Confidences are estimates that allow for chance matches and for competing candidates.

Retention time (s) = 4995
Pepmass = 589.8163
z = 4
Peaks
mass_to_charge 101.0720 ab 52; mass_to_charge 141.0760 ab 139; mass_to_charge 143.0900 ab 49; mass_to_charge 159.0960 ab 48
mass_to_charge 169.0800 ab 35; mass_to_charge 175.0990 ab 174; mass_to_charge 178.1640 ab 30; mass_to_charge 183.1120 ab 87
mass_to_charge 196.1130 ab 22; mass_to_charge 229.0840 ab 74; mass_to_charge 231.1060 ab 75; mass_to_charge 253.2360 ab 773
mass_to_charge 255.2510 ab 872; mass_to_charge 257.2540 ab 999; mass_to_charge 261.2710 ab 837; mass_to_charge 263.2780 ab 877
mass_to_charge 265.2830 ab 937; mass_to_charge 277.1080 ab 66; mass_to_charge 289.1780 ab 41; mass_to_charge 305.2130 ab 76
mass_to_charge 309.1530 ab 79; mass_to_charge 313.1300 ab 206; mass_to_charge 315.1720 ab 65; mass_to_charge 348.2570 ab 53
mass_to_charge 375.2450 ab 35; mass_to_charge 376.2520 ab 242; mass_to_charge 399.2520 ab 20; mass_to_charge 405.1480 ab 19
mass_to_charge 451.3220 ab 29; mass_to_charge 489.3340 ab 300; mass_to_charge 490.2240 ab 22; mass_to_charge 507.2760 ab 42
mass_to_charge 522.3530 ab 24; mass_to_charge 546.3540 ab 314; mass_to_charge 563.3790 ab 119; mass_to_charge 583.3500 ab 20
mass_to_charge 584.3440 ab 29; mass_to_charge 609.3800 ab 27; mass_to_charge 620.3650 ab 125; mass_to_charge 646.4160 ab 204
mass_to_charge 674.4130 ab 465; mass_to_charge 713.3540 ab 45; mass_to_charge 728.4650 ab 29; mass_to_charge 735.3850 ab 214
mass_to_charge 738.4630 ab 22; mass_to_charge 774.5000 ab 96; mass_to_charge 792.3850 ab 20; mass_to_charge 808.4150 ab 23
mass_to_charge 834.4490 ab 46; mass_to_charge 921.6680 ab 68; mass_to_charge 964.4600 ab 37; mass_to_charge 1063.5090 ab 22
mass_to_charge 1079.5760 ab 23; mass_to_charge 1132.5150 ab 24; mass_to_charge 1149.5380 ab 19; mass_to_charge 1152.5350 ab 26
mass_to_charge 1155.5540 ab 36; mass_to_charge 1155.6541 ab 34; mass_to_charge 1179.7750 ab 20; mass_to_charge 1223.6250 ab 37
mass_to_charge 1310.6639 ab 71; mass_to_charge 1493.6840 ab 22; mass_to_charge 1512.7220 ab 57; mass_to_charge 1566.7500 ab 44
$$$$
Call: [TMTpro]-ALGQVASDSSGPEDMK[TMTpro]R
Posterior probability: 99%
Close rivals: none
Mods: a TMTpro tag on the N-terminus and a TMTpro tag on K16; Molecular formula: C86[13C]14H168N24[15N]4O34S; Monoisotopic mass: 2355.2350 Da; Explained intensity: 21%; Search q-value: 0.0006; Precursor neutral mass: 2355.236 Da
Ions assigned:
738.4630  y3
1079.5760  y6
1223.6250  y8
1310.6639  y9
713.3540  y10^2
1512.7220  y11
792.3850  y12^2
376.2520  b1
489.3340  b2
546.3540  b3
674.4130  b4
1566.7500  y12-NH3
348.2570  a1
646.4160  a4
101.0720  imm Q
305.2130  cleaved tag

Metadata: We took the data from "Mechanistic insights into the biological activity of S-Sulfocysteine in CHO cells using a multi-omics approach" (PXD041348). The sample was taken from Cricetulus griseus. The digest was prepared with trypsin. Instrument used: timsTOF Pro.